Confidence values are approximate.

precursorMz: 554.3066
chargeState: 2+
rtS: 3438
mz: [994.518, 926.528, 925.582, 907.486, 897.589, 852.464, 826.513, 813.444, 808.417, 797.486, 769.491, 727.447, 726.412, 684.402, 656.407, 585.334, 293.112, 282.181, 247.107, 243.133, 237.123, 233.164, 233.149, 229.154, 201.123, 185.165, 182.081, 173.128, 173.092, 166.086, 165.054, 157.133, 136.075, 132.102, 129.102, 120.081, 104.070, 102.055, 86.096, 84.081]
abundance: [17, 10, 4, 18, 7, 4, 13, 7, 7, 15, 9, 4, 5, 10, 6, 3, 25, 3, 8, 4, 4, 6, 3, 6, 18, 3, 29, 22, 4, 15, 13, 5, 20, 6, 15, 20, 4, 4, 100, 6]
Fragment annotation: 86.096 immonium L/I, 102.055 immonium E, 136.075 immonium Y, 173.128 a2, 182.081 y1, 201.123 b2, 243.133 internal-IE, 282.181 b3-18, 293.112 y2-18, 585.334 b5, 656.407 a6, 684.402 b6, 769.491 a7, 797.486 b7, 808.417 y6, 907.486 y7, 926.528 b8, 994.518 y8
Peptide: ISVERVIEY
Chance of being right: 99%
Modified residues: none
Theoretical neutral mass: 1106.5972 Da
Error: +1.3 ppm
Share of listed intensity explained: 67%
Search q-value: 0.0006
Measured neutral mass: 1106.599 Da
Stretches of unproven order: E4-R5

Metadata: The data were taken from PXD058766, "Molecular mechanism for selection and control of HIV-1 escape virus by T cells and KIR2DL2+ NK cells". Organisms in this study: Homo sapiens and Human immunodeficiency virus 1. Sample conditions: strain: CD4.221-C*12:02; material: B lymphoblastoid cells; treatment: HIV-1 NL4-3 infection; genotype: virus wild type; time: 3 days post infection; extract: HLA class I peptides (W6/32 immunoprecipitation); fraction: odd fraction pool. Data were acquired on peptides that had not been treated with a protease. Recorded on Q Exactive HF.